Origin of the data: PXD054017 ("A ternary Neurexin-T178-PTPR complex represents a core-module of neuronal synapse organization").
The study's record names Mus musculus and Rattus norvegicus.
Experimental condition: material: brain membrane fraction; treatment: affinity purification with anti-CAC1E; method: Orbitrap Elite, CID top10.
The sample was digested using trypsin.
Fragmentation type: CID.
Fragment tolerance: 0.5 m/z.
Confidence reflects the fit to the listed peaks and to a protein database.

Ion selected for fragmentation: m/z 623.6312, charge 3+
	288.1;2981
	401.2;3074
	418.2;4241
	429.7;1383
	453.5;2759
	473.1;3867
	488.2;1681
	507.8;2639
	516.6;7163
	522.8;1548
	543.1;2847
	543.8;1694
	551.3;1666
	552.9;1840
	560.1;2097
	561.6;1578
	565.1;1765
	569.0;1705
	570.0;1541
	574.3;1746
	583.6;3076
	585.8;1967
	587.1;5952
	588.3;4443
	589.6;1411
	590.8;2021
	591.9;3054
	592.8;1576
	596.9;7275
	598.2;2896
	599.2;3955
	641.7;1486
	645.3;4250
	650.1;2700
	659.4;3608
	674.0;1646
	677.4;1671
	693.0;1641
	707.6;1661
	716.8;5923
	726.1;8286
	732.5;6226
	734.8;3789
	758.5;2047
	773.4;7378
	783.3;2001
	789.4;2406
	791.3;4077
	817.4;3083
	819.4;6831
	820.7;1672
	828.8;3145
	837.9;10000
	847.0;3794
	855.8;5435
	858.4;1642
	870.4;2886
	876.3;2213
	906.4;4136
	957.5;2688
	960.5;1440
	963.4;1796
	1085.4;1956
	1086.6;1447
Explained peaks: b3+ = 288.1; b4+ = 401.2; y4+ = 418.2; b9-H2O++ = 429.7; a5+ or y10-H2O++ = 488.2; b6+ = 587.1; y13++ = 641.7; y6+ = 645.3; y14++ = 677.4; b15++ or y15-H2O++ = 726.1; y7+ = 732.5; y15++ = 734.8; b8+ = 789.4; y16++ = 791.3; b17-H2O++ = 817.4; y8+ = 819.4; y17++ = 855.8; b9+ = 876.3; y9+ = 906.4; b10+ = 963.4
Ranked matches:
1) SAELDASDSSSSSNLSLAK [very high, 99%]
Modified residues: none; Bond coverage: 12 of 18; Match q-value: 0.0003; Precursor neutral mass: 1867.872 Da